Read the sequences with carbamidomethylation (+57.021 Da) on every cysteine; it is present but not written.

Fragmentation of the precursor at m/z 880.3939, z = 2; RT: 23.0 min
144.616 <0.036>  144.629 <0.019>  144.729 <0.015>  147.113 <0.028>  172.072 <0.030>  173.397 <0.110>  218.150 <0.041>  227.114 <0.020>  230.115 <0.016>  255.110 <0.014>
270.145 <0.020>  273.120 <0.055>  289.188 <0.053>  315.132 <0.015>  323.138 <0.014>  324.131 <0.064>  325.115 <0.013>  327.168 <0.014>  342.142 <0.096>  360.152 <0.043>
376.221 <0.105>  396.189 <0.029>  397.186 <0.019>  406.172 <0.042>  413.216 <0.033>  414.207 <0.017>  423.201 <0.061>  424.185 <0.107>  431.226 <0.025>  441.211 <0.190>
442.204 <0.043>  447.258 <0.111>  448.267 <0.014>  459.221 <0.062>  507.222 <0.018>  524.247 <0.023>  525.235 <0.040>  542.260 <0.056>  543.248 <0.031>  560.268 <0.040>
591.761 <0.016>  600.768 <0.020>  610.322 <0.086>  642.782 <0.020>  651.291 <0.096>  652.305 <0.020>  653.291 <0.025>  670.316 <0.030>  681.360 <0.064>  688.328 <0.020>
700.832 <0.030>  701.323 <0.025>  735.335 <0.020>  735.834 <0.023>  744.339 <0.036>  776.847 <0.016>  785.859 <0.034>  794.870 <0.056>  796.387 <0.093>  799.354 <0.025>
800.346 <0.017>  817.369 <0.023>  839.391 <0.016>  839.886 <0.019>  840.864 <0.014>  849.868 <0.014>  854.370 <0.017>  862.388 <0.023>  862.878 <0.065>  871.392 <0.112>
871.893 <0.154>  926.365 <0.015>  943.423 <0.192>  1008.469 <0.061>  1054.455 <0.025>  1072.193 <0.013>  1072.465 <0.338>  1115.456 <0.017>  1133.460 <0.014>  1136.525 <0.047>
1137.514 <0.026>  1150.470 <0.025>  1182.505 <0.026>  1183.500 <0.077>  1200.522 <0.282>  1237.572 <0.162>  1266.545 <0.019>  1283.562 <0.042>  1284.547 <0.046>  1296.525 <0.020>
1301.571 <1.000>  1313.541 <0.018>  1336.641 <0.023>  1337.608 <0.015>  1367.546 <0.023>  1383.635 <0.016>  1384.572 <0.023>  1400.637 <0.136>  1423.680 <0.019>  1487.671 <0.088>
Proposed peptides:
- GNTSVTQEM(+15.99)DAYASAAK (0.99)
Mods: oxidation on M9
Elemental formula: C71H114N20O30S
Precursor error: +0.1 ppm
Cleavages seen: 15 of 16
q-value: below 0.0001
Species: Ferrimicrobium acidiphilum
Marked peaks:
147.113	y(1)
172.072	b(2)
218.150	y(2)
230.115	TQ internal
255.110	b(3)-H2O
273.120	b(3)
289.188	y(3)
342.142	b(4)-H2O
360.152	b(4)
376.221	y(4)
431.226	a(5)
441.211	b(5)-H2O
447.258	y(5)
459.221	b(5)
542.260	b(6)-H2O
560.268	b(6)
591.761	y(11)-H2O++
600.768	y(11)++
610.322	y(6)
642.782	y(12)-NH3++
651.291	y(12)++
670.316	b(7)-H2O
681.360	y(7)
688.328	b(7)
735.335	y(14)-H2O++
735.834	y(14)-H2O++ isotope
744.339	y(14)++
785.859	y(15)-H2O++
794.870	y(15)++
796.387	y(8)
799.354	b(8)-H2O
800.346	b(8)-NH3
817.369	b(8)
871.392	prec-H2O++
871.893	prec-H2O++ isotope
943.423	y(9)
1008.469	y(10)-CH4SO
1054.455	y(10)-H2O
1072.465	y(10)
1136.525	y(11)-CH4SO
1150.470	b(11)
1182.505	y(11)-H2O
1183.500	y(11)-NH3
1200.522	y(11)
1237.572	y(12)-CH4SO
1283.562	y(12)-H2O
1284.547	y(12)-NH3
1301.571	y(12)
1313.541	b(12)
1336.641	y(13)-CH4SO
1367.546	b(13)-NH3
1384.572	b(13)
1400.637	y(13)
1423.680	y(14)-CH4SO
1487.671	y(14)

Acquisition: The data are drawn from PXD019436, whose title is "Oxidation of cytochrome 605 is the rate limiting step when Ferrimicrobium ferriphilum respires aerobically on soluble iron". Species sampled: Ferrimicrobium acidiphilum DSM 19497. Sample details: run type: fraction series; strain: DSM 19497; material: cells; fraction: basic reverse phase fraction 05. Protease: trypsin. For these measurements the instrument was Orbitrap Fusion and fragmentation was done by HCD.